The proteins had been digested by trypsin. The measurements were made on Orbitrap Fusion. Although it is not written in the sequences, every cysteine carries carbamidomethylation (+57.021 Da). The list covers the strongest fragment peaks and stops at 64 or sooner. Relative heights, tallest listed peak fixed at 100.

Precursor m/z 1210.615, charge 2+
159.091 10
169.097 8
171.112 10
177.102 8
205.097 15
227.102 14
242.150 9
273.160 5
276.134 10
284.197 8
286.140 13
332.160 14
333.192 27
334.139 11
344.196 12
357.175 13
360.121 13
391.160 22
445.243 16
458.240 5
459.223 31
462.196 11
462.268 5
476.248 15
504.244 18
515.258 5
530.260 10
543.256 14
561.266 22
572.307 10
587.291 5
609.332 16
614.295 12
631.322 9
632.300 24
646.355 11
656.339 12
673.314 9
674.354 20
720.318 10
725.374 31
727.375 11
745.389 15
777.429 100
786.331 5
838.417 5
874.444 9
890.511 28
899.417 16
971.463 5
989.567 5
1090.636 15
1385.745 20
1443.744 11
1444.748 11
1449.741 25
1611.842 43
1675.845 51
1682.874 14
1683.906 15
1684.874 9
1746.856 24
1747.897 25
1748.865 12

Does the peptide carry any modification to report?
Yes; oxidation on M12.

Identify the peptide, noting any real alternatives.
GFADLGIAPEPM[Oxidation]DTVLPAYLWK
Probability: 99%
Also possible: none found

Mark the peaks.
imm. W (159.091), internal-AP (169.097), internal-LG (171.112), a2 (177.102), b2 (205.097), internal-PE (227.102), internal-GIA (242.150), b3 (276.134), internal-LGI (284.197), internal-DLG (286.140), internal-PAY (332.160), y2 (333.192), internal-FAD (334.139), internal-ADLG (357.175), internal-PM[Oxidation]D (360.121), b4 (391.160), internal-LPAY (445.243), a5 (476.248), b5 (504.244), b6-H2O (543.256), b6 (561.266), y4 (609.332), internal-PAYLW (631.322), a7 (646.355), b7-H2O (656.339), b7 (674.354), y12++ (725.374), b8-H2O (727.375), b8 (745.389), y6 (777.429), y14++ (838.417), y7 (890.511), y8 (989.567), y9 (1090.636), y12-CH4SO (1385.745), y12 (1449.741), y14-CH4SO (1611.842), y14 (1675.845), y15-CH4SO (1682.874), y15 (1746.856), b18-CH4SO (1747.897)

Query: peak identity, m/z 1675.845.
The peak at m/z 1675.845 belongs to y14, i.e. the last 14 residues (PEPMDTVLPAYLWK), charge 1+.

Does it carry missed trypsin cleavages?
The peptide contains none.

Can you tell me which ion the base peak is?
The peak at m/z 777.429 is y6: the last 6 residues (PAYLWK), charge 1+.